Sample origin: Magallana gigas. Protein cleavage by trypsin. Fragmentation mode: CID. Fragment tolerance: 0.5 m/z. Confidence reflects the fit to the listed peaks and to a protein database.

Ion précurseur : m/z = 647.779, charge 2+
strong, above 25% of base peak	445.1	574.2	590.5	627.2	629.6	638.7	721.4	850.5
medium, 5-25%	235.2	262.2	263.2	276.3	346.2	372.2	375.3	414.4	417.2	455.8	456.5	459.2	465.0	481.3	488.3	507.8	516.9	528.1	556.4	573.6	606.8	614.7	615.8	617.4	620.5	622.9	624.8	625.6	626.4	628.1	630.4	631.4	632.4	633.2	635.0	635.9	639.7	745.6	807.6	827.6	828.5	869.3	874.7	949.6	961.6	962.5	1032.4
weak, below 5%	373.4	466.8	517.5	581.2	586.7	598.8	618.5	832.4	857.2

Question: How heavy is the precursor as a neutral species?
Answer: Multiplying (m/z − 1.00728) by 2 gives a neutral mass of 1293.543 Da.

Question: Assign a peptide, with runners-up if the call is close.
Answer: DDDVEAPYNTR
P(correct): 0.99

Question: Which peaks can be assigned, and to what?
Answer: 276.3 [y2]; 346.2 [b3]; 372.2 [y3-H2O]; 417.2 [a4]; 445.1 [b4]; 574.2 [b5]; 590.5 [y10²⁺]; 627.2 [b6-H2O]; 628.1 [b6-H2O+i]; 638.7 [prec-H2O²⁺]; 721.4 [y6]; 832.4 [y7-H2O]; 850.5 [y7]; 949.6 [y8]

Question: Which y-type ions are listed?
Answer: y2, y6, y7, y8 and y10.

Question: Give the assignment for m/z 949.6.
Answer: m/z 949.6 is labelled y8, which refers to the last 8 residues (VEAPYNTR), charge 1+.